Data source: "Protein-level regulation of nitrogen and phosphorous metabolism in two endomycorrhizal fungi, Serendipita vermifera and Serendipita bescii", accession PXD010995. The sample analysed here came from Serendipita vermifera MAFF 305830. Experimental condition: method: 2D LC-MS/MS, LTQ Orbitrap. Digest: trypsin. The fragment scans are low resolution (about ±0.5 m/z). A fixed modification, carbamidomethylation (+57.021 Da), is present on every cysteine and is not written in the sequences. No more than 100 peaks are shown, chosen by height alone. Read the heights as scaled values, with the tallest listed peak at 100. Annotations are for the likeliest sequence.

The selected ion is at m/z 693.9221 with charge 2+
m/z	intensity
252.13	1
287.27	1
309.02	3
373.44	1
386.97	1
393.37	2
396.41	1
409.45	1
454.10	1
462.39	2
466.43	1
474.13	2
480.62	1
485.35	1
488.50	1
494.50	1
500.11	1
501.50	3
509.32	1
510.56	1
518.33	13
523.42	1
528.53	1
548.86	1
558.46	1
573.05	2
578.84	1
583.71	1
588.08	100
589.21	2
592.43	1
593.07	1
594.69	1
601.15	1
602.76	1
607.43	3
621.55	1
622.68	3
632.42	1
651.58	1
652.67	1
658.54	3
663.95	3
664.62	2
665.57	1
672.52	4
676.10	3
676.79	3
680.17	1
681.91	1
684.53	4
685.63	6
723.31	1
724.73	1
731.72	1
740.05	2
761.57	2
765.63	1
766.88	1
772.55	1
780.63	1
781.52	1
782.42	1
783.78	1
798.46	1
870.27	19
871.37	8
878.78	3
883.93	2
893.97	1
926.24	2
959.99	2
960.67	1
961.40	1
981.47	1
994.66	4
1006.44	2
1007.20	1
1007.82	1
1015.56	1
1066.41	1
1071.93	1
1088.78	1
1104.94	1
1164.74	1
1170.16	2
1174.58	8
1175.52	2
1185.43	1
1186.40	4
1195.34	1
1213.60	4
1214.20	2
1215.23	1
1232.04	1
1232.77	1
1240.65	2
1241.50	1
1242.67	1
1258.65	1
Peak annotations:
393.37: y3
588.08: y12++
607.43: y5
622.68: b7
664.62: y6
665.57: y6 13C
878.78: y8
994.66: b11
1174.58: y12
1175.52: y12 13C
1240.65: b13
1241.50: b13 13C
Sequence: VIPAGAITGLTFVK (prob. 99%)
PTMs: none; Elemental formula: C66H111N15O17; Precursor mass error: +1.0 ppm